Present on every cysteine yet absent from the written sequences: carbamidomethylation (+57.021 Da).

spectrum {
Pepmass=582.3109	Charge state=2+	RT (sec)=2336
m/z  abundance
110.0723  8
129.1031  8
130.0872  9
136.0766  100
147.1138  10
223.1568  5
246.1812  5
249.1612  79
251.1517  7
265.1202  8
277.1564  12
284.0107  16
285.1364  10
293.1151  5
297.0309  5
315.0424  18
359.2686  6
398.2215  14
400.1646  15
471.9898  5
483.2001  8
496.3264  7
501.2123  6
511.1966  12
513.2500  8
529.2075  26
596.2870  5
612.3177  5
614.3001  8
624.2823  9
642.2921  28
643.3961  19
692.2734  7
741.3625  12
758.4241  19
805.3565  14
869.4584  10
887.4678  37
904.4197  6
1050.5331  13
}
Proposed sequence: LYEDFHIVK - 99%
Chemical formula: C56H82N12O15
Calculated mass: 1162.6023 Da
Source protein: ATPase GET3 (GET3, O43681)
Residues: 309-317
Ions assigned: 136.0766: immonium Y; 249.1612: a2; 887.4678: y7; 529.2075: internal EDFH; 758.4241: y6; 643.3961: y5; 400.1646: internal DFH; 805.3565: b6; 398.2215: internal FHI; 1050.5331: y8; 277.1564: b2; 869.4584: y7-H2O; 147.1138: y1; 285.1364: internal FH; 130.0872: y1-NH3; 129.1031: y1-H2O; 110.0723: immonium H; 265.1202: internal YE-CO; 513.2500: internal DFHI; 251.1517: internal HI; 496.3264: y4; 359.2686: y3; 246.1812: y2; 223.1568: internal HI-CO; 293.1151: internal YE

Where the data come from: Biological source: Homo sapiens. Method used for fragmentation: HCD.